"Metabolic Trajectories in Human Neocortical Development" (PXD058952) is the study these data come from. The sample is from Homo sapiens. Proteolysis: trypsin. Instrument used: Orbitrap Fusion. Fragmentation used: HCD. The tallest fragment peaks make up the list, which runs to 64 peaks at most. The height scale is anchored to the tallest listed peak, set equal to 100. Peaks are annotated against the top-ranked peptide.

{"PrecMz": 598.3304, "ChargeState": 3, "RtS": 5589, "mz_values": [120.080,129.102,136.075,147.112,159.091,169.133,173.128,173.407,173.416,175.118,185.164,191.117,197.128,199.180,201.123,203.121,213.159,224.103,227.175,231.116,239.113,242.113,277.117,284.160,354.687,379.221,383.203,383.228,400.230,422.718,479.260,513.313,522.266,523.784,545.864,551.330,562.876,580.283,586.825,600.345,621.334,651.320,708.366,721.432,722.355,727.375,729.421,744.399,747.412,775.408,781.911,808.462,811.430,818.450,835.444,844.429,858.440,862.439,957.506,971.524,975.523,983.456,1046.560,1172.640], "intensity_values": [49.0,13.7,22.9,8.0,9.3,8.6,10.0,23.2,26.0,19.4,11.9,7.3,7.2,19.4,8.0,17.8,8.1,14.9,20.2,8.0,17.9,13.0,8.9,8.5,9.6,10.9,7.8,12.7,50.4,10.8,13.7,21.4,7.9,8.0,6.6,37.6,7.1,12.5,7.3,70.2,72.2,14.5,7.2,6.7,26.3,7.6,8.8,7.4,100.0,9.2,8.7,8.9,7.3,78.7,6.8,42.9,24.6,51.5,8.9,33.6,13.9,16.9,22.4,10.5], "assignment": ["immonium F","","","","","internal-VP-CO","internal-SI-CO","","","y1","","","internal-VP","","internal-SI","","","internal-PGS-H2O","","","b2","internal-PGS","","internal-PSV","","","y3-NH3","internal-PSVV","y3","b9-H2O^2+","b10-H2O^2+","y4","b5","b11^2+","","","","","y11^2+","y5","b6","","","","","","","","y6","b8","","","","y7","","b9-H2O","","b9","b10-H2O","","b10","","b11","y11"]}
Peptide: THPSVVPGSIAFSLPQR [firm]
Modifications: none; Calculated monoisotopic mass: 1791.9632 Da; Share of listed intensity explained: 62%; Protein: Vesicle-fusing ATPase (NSF, P46459); Residues: 51-67; Organism: Homo sapiens